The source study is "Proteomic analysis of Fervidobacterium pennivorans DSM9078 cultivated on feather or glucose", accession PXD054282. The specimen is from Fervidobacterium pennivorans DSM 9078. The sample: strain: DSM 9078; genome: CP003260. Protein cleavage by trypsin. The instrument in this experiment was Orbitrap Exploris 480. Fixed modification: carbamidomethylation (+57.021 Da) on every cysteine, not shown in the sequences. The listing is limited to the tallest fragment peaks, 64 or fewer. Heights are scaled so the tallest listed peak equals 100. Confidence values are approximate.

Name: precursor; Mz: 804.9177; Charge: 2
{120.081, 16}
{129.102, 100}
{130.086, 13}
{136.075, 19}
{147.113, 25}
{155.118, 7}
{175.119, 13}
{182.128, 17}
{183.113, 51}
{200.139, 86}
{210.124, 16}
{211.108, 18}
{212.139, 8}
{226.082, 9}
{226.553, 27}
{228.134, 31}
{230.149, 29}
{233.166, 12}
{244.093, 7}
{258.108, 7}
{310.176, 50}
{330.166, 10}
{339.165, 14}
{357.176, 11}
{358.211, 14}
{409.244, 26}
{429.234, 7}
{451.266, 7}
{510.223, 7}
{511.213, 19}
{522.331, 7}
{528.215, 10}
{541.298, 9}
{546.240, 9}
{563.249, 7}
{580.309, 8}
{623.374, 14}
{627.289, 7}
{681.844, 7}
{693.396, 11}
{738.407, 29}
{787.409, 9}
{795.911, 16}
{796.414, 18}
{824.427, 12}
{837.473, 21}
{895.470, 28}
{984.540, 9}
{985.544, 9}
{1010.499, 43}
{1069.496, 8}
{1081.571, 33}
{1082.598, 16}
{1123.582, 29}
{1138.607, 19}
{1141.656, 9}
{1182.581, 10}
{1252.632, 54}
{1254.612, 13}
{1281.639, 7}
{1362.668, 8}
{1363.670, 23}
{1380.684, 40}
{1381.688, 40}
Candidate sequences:
  QVENGPFVDTIVYK, very high, 99%
Mods: none | Error: +0.8 ppm | Matched intensity: 57% | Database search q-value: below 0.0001 | Protein: ABC-type dipeptide transport system, periplasmic component (Ferpe_1462, H9UDD8) | Protein positions: 258-271 | Observed mass: 1607.821 Da | Order not shown by the fragments: Q1-V2
Fragment ions: 147.11 -> y1 +K | 310.18 -> y2 +Y | 409.24 -> y3 +V | 522.33 -> y4 +I | 623.37 -> y5 +T | 738.41 -> y6 +D | 837.47 -> y7 +V | 984.54 -> y8 +F | 541.30 -> y9++ +P | 1138.61 -> y10 +G | 1381.69 -> y12 +EN | 228.13 -> b2 +QV | 357.18 -> b3 +E | 129.10 -> y1-H2O | 130.09 -> y1-NH3 | 1363.67 -> y12-H2O | 210.12 -> b2-H2O | 211.11 -> b2-NH3 | 339.17 -> b3-H2O | 510.22 -> b5-H2O | 511.21 -> b5-NH3 | 1069.50 -> b10-H2O | 1182.58 -> b11-H2O | 1281.64 -> b12-H2O | 200.14 -> a2 | 795.91 -> prec-H2O++ | 796.41 -> prec-NH3++ | 226.08 -> internal EN-H2O | 244.09 -> internal EN | 330.17 -> internal DTI | 429.23 -> internal VDTI | 120.08 -> imm F | 136.08 -> imm Y | 985.54 -> y8 M+1